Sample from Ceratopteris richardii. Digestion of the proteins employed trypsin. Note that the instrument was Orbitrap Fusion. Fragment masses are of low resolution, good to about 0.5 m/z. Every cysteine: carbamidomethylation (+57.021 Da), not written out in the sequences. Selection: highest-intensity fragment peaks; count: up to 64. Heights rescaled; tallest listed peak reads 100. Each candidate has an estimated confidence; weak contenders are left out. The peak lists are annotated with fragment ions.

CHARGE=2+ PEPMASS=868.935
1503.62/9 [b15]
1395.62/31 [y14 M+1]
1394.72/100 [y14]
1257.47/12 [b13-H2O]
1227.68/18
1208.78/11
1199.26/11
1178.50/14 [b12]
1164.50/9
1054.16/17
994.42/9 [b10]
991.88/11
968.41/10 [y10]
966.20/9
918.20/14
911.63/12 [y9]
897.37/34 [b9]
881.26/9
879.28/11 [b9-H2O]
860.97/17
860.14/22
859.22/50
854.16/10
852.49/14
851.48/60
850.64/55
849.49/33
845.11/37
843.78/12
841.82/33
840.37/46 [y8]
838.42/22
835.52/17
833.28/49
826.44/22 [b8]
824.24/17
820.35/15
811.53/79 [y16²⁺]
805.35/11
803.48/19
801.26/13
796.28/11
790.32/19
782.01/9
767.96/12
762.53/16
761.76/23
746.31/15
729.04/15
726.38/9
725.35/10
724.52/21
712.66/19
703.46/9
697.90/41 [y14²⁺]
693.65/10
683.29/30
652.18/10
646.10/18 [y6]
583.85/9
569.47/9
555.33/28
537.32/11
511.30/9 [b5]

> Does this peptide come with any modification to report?
Modifications to report: none.

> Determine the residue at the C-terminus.
Lysine, i.e. K.

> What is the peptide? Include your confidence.
* DVKPAEEGAPPSPVESK, 99%